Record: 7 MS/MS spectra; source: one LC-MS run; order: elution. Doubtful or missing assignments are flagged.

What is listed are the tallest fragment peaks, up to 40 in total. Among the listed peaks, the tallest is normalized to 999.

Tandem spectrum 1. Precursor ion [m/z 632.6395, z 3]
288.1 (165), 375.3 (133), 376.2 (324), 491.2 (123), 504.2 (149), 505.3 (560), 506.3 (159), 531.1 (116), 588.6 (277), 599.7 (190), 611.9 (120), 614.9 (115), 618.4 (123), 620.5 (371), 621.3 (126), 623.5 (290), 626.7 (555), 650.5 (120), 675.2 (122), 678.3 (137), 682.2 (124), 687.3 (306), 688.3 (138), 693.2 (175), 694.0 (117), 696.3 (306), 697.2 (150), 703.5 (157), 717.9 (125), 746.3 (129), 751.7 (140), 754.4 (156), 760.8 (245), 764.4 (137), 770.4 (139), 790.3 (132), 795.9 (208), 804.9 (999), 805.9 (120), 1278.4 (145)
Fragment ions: 376.2 [y1 +K(+229.16)]; 505.3 [y2 +E]; 618.4 [y3 +I]; 623.5 [y8(2+)]; 754.4 [y10(2+) +DF]; 804.9 [y11(2+) +T]; 288.1 [b2 +TW]; 504.2 [b4 +TD]; 1278.4 [b10]; 696.3 [b11(2+) +I]; 760.8 [b12(2+) +E]; 795.9 [y11-H2O(2+)]; 687.3 [b11-H2O(2+)]; 626.7 [precursor-H2O(3+)]; 506.3 [y2 13C]
Candidate peptides:
  TWTDFEHMETIEK(+229.16) 99%
Taxon: Homo sapiens

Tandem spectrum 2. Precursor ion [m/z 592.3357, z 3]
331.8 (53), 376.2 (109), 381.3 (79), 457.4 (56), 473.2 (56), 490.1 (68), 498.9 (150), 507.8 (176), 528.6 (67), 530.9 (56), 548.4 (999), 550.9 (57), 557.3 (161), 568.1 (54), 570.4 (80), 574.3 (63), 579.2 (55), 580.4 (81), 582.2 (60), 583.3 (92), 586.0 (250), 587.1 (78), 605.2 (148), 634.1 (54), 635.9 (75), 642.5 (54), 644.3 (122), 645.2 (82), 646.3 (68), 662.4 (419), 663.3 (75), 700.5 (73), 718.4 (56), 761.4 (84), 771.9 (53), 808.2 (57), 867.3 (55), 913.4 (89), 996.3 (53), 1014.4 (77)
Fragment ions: 376.2 [y1 +K(+229.16)]; 490.1 [y2 +N]; 605.2 [y3 +N(+0.98)]; 662.4 [y4 +G]; 331.8 [y4(2+)]; 761.4 [y5 +V]; 381.3 [y5(2+)]; 913.4 [b6]; 457.4 [b6(2+)]; 1014.4 [b7 +T]; 507.8 [b7(2+)]; 557.3 [b8(2+) +V]; 644.3 [y4-H2O]; 498.9 [b7-H2O(2+)]; 548.4 [b8-H2O(2+)]; 663.3 [y4 13C]
Candidate peptides:
  (+229.16)-DQIVDLTVGN(+0.98)NK(+229.16) 75%
  (+229.16)-DQIVDLTVGNN(+0.98)K(+229.16) 25%
Same sequence; the site is what is uncertain.
Taxon: Homo sapiens

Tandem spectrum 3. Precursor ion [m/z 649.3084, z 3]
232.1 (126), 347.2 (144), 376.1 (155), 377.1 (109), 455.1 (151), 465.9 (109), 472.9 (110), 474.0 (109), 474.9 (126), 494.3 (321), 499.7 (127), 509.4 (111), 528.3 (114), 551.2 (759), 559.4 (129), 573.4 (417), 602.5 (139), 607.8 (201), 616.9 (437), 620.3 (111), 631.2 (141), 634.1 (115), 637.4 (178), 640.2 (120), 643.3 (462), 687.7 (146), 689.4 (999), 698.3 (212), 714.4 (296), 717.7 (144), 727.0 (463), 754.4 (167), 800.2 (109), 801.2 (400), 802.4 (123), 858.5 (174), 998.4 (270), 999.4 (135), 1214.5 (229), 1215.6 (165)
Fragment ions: 232.1 [y2 +GR]; 347.2 [y3 +D]; 494.3 [y4 +F]; 551.2 [y5 +G]; 714.4 [y6 +Y]; 801.2 [y7 +S]; 474.9 [y8(2+) +F]; 455.1 [b2 +(+229.16)-PQ]; 754.4 [b5 +LGE]; 998.4 [b7 +DE]; 499.7 [b7(2+)]; 573.4 [b8(2+) +F]; 616.9 [b9(2+) +S]; 698.3 [b10(2+) +Y]; 727.0 [b11(2+) +G]; 800.2 [b12(2+) +F]; 465.9 [y8-H2O(2+)]; 1214.5 [b9-H2O]; 607.8 [b9-H2O(2+)]; 689.4 [b10-H2O(2+) or y12(2+)]; 643.3 [precursor-H2O(3+)]; 802.4 [y7 13C]; 999.4 [b7 13C]; 1215.6 [b9-H2O 13C]
Candidate peptides:
  (+229.16)-PQLGEDEFSYGFDGR 99%
Taxon: Homo sapiens

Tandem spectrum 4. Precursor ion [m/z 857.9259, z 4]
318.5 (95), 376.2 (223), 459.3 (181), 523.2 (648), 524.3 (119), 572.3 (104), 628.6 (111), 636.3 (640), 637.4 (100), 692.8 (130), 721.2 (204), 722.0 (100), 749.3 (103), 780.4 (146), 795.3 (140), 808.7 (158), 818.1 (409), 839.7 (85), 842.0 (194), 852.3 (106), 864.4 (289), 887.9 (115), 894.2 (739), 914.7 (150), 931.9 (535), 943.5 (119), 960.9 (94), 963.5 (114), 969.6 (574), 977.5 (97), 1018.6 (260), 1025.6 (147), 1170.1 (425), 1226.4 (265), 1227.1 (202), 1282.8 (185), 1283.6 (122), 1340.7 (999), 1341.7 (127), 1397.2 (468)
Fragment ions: 376.2 [y1 +K(+229.16)]; 523.2 [y2 +M(+15.99)]; 636.3 [y3 +I]; 749.3 [y4 +I]; 864.4 [y5 +D]; 977.5 [y6 +L]; 795.3 [b6]; 852.3 [b7 +G]; 628.6 [b11(2+)]; 692.8 [b12(2+) +Q]; 721.2 [b13(2+) +G]; 960.9 [b18(2+)]; 1025.6 [b19(2+) +E]; 1170.1 [b21(2+) +C(+57.02)E]; 1226.4 [b22(2+) +I]; 1282.8 [b23(2+) +L]; 1340.7 [b24(2+) +D]; 1397.2 [b25(2+) +I]; 524.3 [y2 13C]; 637.4 [y3 13C]
Candidate peptides:
  (+229.16)-GPEGPQGPP(+15.99)GHQGPP(+15.99)GPDEC(+57.02)EILDIIM(+15.99)K(+229.16) 55%
  (+229.16)-GPEGPQGPP(+15.99)GHQGPPGP(+15.99)DEC(+57.02)EILDIIM(+15.99)K(+229.16) 5%
Same sequence; the site is what is uncertain.

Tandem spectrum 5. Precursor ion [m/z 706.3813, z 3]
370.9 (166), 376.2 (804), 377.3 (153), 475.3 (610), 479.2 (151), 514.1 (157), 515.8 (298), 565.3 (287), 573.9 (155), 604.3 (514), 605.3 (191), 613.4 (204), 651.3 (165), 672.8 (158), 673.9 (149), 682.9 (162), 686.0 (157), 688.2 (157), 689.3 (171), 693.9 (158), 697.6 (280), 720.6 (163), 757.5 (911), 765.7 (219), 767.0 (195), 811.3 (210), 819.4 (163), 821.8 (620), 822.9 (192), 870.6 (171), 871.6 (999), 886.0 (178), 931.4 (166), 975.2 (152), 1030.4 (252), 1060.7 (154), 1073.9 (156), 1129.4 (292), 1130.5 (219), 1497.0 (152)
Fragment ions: 376.2 [y1 +K(+229.16)]; 475.3 [y2 +V]; 604.3 [y3 +E]; 931.4 [y6 +DLV]; 1030.4 [b9]; 515.8 [b9(2+)]; 1129.4 [b10 +V]; 565.3 [b10(2+)]; 651.3 [b12(2+) +GD]; 757.5 [b14(2+) +LV]; 821.8 [b15(2+) +E]; 871.6 [b16(2+) +V]; 377.3 [y1 13C]; 605.3 [y3 13C]; 1130.5 [b10 13C]
Candidate peptides:
  M(+15.99)QINAEEVVVGDLVEVK(+229.16) 90%
Taxon: Homo sapiens

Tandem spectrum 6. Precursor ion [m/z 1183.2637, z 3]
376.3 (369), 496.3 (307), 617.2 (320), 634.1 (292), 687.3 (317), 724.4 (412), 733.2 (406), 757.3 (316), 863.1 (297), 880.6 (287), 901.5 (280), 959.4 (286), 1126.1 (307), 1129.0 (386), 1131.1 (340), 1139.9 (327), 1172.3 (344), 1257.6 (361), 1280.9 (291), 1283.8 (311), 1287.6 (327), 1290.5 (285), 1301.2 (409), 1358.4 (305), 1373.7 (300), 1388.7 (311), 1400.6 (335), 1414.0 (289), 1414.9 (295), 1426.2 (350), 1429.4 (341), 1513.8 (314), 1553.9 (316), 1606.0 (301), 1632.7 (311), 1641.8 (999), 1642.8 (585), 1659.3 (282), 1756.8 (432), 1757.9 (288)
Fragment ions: 376.3 [y1 +K(+229.16)]; 1131.1 [y19(2+)]; 1373.7 [y24(2+)]; 687.3 [b5]; 901.5 [b7 +DV]; 1287.6 [b11]; 1400.6 [b12 +I]; 1513.8 [b13 +I]; 1358.4 [b24(2+)]; 1414.9 [b25(2+) +L]
Candidate peptides:
  (+229.16)-GAVDDDVAEADIISTVEFN(+0.98)HSGELLATGDK(+229.16) 60%
  (+229.16)-GAVDDDVAEADIISTVEFNHSGELLATGDK(+229.16) via the M+1 peak 10%
Either deamidation, or the instrument picked a heavier isotope.

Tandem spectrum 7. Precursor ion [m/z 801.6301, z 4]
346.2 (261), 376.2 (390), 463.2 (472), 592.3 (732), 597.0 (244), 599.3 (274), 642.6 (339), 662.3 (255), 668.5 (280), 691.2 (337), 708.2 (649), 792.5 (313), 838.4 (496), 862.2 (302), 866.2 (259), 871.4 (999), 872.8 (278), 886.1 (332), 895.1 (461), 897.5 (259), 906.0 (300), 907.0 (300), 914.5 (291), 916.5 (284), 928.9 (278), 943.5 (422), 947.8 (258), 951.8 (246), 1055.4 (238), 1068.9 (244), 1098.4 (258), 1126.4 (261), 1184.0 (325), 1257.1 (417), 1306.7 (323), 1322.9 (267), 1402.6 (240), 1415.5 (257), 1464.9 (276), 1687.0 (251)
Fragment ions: 376.2 [y1 +K(+229.16)]; 463.2 [y2 +S]; 592.3 [y3 +E]; 691.2 [y4 +V]; 346.2 [y4(2+)]; 838.4 [y5 +F]; 895.1 [y15(2+)]; 642.6 [b11(2+)]; 1415.5 [b12 +M]; 708.2 [b12(2+)]; 792.5 [b14(2+) +PA]; 906.0 [b16(2+) +DL]; 1055.4 [b19(2+) +PSL]; 1126.4 [b21(2+) +AA]; 1184.0 [b22(2+) +D]; 1257.1 [b23(2+) +F]; 1306.7 [b24(2+) +V]; 897.5 [b16-H2O(2+)]; 951.8 [y16-NH3(2+) or y16-H2O(2+)]
Candidate peptides:
  SHC(+57.02)IAEVENDEMPADLPSLAADFVESK(+229.16) 90%
Taxon: Homo sapiens

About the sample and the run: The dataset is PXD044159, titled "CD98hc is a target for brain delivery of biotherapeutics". In terms of species, the sample is from Homo sapiens. Digested with trypsin. Instrument and fragmentation method: Orbitrap Fusion, CID. MS2 resolution: low (0.5 m/z tolerance).